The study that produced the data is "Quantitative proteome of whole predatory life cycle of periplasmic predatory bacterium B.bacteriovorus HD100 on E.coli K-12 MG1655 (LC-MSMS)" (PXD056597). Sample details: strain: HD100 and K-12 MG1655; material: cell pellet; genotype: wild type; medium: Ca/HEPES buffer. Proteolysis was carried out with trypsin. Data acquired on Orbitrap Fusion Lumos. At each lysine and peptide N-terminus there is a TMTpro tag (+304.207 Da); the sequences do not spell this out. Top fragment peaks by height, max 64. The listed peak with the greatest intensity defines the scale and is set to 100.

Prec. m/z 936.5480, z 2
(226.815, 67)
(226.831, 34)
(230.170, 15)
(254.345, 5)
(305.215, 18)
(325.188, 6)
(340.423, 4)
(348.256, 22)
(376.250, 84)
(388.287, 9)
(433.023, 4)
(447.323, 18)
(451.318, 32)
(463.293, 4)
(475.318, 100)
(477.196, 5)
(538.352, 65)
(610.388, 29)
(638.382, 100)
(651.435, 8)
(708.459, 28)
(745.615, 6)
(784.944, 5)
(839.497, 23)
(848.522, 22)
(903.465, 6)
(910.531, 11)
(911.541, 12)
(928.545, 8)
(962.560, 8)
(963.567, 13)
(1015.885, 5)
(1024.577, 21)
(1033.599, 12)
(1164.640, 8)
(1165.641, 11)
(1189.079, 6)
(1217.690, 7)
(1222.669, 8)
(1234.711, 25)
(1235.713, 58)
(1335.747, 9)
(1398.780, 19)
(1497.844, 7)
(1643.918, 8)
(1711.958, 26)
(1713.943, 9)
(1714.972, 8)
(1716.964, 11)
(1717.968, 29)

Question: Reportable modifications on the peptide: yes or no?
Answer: Negative.

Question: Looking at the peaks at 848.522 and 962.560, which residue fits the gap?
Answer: Gap 114.038: asparagine (N), residue mass 114.043.

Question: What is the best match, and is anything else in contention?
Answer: AVYPINAMGISK (confidence 0.99)

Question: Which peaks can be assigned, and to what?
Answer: {"451.318": "y1", "538.352": "y2", "651.435": "y3", "708.459": "y4", "839.497": "y5", "910.531": "y6", "1024.577": "y7", "1234.711": "y9", "376.250": "b1", "475.318": "b2", "638.382": "b3", "848.522": "b5", "962.560": "b6", "1033.599": "b7", "1164.640": "b8", "1217.690": "y9-NH3", "348.256": "a1", "447.323": "a2", "610.388": "a3", "325.188": "internal PIN", "305.215": "tag ion", "911.541": "y6 isotope", "1165.641": "b8 isotope"}